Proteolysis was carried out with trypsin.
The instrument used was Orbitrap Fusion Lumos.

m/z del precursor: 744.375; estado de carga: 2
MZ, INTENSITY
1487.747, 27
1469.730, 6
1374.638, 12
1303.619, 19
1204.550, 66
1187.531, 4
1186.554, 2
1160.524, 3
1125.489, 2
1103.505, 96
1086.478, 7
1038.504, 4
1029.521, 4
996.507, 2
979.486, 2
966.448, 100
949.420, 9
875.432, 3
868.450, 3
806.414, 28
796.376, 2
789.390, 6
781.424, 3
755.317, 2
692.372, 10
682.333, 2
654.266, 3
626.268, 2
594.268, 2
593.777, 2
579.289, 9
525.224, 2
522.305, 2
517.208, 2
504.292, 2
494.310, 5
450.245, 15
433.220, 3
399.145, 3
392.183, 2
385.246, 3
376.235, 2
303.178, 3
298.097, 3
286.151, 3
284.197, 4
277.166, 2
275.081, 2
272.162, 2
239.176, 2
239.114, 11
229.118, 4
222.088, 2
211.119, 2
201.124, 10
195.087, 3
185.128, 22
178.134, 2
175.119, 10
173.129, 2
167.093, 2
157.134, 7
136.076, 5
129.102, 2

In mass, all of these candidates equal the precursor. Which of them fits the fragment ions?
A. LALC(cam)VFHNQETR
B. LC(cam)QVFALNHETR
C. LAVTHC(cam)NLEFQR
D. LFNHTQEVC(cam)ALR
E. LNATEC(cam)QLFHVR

C.

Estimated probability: 0.99
Labelled peaks: 157.134 (a2) | 173.129 (internal VT-CO) | 175.119 (y1) | 185.128 (b2) | 201.124 (internal VT) | 211.119 (internal TH-CO) | 239.114 (internal TH) | 272.162 (internal AVT) | 275.081 (internal C(cam)N) | 284.197 (b3) | 286.151 (y2-NH3) | 298.097 (internal HC(cam)) | 303.178 (y2) | 385.246 (b4) | 399.145 (internal THC(cam)) | 433.220 (y3-NH3) | 450.245 (y3) | 494.310 (a5) | 504.292 (b5-H2O) | 517.208 (internal C(cam)NLE) | 522.305 (b5) | 525.224 (internal HC(cam)NL) | 579.289 (y4) | 593.777 (y9-H2O^2) | 594.268 (y9-NH3^2) | 682.333 (b6) | 692.372 (y5) | 789.390 (y6-NH3) | 796.376 (b7) | 806.414 (y6) | 949.420 (y7-NH3) | 966.448 (y7) | 1038.504 (b9) | 1086.478 (y8-NH3) | 1103.505 (y8) | 1187.531 (y9-NH3) | 1204.550 (y9) | 1303.619 (y10) | 1487.747 (precursor)